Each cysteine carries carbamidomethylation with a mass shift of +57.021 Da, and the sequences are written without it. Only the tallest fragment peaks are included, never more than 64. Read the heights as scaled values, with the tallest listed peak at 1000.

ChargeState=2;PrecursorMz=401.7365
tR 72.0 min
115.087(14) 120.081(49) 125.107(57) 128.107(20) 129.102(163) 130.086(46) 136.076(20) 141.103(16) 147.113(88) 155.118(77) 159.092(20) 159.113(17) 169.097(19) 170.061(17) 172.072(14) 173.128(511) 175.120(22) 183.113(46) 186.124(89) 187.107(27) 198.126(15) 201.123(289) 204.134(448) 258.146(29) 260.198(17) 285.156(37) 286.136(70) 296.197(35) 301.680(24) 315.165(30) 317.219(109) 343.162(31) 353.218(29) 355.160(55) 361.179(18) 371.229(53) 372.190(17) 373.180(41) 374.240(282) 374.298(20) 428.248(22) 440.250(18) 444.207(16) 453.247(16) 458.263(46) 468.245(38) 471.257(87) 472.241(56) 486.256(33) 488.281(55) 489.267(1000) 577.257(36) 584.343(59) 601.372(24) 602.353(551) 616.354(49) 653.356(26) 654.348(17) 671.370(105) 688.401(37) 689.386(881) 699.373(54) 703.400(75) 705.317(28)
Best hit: LSLDNIK
Est. probability: 0.99
Calculated monoisotopic mass: 801.4596 Da | Mass error: -1.5 ppm | Matched intensity: 68% | Protein match: Pre-mRNA-processing ATP-dependent RNA helicase PRP5 (PRP5, P21372) | Protein positions: 238-244 | Species: Saccharomyces cerevisiae | Order not shown by the fragments: none
Peak assignments:
* 129.102 = y1-H2O
* 130.086 = y1-NH3
* 147.113 = y1
* 173.128 = a2
* 183.113 = b2-H2O
* 201.123 = b2
* 260.198 = y2
* 296.197 = b3-H2O
* 301.680 = y5++
* 343.162 = LDN internal
* 374.240 = y3
* 471.257 = y4-H2O
* 472.241 = y4-NH3
* 489.267 = y4
* 584.343 = y5-H2O
* 602.353 = y5
* 671.370 = y6-H2O
* 689.386 = y6

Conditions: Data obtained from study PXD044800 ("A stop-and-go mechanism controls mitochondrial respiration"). Organism(s): Saccharomyces cerevisiae. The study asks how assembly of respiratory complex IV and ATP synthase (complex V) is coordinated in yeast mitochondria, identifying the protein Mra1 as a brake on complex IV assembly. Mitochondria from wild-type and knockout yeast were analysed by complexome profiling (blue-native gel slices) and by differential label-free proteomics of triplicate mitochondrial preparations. Conditions of this sample: material: mitochondria. The proteins were cleaved with trypsin. MS instrument: Orbitrap Exploris 480.